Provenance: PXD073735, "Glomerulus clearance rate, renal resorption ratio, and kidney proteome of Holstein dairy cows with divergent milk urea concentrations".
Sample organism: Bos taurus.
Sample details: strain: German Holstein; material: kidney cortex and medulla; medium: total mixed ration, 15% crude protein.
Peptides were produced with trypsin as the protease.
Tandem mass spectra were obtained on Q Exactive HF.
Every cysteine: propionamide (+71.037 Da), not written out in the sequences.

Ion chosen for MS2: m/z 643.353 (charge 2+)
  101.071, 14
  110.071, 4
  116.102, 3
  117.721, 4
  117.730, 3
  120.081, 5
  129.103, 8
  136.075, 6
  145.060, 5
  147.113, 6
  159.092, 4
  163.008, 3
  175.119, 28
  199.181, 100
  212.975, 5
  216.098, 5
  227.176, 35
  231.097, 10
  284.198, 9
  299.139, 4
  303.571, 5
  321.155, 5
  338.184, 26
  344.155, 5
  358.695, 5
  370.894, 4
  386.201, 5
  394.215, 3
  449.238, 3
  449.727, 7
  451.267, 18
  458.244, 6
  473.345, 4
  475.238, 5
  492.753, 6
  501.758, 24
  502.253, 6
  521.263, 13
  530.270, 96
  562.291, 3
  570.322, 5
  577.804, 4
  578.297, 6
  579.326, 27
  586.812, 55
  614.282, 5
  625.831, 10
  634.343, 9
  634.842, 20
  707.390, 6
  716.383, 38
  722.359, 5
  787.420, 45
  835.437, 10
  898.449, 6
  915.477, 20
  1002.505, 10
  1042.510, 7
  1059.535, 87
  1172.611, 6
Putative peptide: LLGSQAHQIYR (almost certain)
Formula: C57H92N18O16
Monoisotopic mass: 1284.6939 Da
Matched intensity: 88%
Taxon: Bos taurus
Precursor neutral mass: 1284.691 Da
Ions assigned: {"175.12": "y1", "338.18": "y2", "451.27": "y3", "579.33": "y4", "716.38": "y5", "358.70": "y5 2+", "787.42": "y6", "394.22": "y6 2+", "915.48": "y7", "458.24": "y7 2+", "1002.51": "y8", "501.76": "y8 2+", "1059.54": "y9", "530.27": "y9 2+", "1172.61": "y10", "586.81": "y10 2+", "227.18": "b2", "284.20": "b3", "570.32": "b6", "707.39": "b7", "835.44": "b8", "321.16": "y2-NH3", "562.29": "y4-NH3", "898.45": "y7-NH3", "449.73": "y7-NH3 2+", "492.75": "y8-H2O 2+", "1042.51": "y9-NH3", "521.26": "y9-H2O 2+", "577.80": "y10-H2O 2+", "578.30": "y10-NH3 2+", "199.18": "a2", "634.34": "p-H2O 2+", "634.84": "p-NH3 2+", "145.06": "internal GS", "216.10": "internal SQ", "344.16": "internal GSQA", "386.20": "internal LGSQ", "101.07": "immonium Q", "110.07": "immonium H", "136.08": "immonium Y"}